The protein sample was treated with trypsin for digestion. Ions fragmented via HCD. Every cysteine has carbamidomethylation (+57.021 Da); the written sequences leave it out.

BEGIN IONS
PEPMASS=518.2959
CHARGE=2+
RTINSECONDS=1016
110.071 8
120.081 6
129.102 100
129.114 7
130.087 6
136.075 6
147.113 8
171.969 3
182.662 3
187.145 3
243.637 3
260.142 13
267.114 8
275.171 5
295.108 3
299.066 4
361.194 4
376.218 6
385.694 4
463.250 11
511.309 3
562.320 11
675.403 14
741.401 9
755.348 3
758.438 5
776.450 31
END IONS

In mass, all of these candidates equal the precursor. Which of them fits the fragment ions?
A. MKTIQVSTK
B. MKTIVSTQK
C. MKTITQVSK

Candidate B. How many b and y ions does each candidate match? 6 for A, 9 for B and 6 for C.

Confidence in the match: very strong
Peaks accounted for: y1-18 (129.102), y1-17 (130.087), y1 (147.113), b2 (260.142), y2 (275.171), b3 (361.194), y3 (376.218), y4 (463.250), y5 (562.320), y6 (675.403), y7-18 (758.438), y7 (776.450)